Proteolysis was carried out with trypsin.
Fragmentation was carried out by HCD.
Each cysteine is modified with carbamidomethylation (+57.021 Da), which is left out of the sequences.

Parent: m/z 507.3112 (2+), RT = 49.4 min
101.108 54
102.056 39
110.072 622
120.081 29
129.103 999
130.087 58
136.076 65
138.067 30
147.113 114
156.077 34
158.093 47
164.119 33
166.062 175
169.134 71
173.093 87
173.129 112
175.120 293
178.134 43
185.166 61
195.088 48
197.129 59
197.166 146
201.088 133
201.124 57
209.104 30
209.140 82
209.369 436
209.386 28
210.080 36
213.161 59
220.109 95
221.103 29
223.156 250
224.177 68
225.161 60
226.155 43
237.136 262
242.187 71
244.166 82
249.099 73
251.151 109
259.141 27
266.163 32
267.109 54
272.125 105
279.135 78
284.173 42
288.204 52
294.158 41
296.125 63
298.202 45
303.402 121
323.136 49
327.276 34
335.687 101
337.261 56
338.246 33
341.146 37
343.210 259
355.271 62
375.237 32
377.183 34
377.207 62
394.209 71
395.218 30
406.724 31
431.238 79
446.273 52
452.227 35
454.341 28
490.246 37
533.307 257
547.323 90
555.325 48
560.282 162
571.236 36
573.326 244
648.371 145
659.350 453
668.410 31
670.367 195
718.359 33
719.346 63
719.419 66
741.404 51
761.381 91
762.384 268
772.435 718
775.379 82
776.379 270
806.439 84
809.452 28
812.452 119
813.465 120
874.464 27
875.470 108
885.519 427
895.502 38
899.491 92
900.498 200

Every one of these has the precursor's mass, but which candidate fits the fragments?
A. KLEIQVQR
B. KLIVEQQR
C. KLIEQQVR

B, peptide KLIVEQQR.

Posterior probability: 0.99
Labelled peaks: 772.435 y6; 659.350 y5; 885.519 y7; 175.120 y1; 560.282 y4; 431.238 y3; 242.187 b2; 224.177 b2-H2O; 355.271 b3; 225.161 b2-NH3; 337.261 b3-H2O; 101.108 a1; 158.093 y1-NH3; 102.056 E immonium; 327.276 a3; 338.246 b3-NH3; 454.341 b4
Looks chimeric with: VHGPYDPAR (2+), giving 237.136 b2; 294.158 b3; 343.210 y3; 718.359 y6; 775.379 y7